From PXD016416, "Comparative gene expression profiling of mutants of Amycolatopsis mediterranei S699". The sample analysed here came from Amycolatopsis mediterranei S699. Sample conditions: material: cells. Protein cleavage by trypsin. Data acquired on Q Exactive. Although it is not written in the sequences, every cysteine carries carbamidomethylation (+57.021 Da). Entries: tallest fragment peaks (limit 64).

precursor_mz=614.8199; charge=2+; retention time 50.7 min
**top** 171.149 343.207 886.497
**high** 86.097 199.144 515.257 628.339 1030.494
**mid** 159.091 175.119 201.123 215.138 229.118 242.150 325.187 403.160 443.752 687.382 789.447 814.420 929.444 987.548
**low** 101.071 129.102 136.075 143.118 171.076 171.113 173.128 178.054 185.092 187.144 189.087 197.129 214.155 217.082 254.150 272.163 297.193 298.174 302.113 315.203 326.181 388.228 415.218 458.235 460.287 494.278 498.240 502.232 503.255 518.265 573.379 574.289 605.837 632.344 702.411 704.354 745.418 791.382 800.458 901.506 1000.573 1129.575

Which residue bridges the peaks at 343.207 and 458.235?
gap=115.028; residue=aspartate (D); residue mass=115.027

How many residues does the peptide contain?
11 residues in total.

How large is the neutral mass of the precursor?
It is 1227.625 Da, since (m/z − 1.00728) × 2 gives that value.

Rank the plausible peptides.
VVTDWLGDPAR (confident)

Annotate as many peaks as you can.
y(1)	175.119
y(3)	343.207
y(4)	458.235
y(5)	515.257
y(6)	628.339
y(7)	814.420
y(8)	929.444
y(9)	1030.494
b(2)	199.144
b(4)	415.218
y(3)-NH3	326.181
a(2)	171.149
int. LG-CO	143.118
int. LG	171.113
int. VT-CO	173.128
int. TD-CO	189.087
int. VT	201.123
int. TD	217.082
int. DW	302.113
int. TDW	403.160
int. VTDW	502.232
imm. L/I	86.097
imm. W	159.091
Likely co-fragmented peptide: VEVTLLADGGVR [z=2] - b(2) 229.118, y(4) 388.228, y(5) 503.255, y(6) 574.289, y(7) 687.382, y(8) 800.458, y(9) 901.506, y(10) 1000.573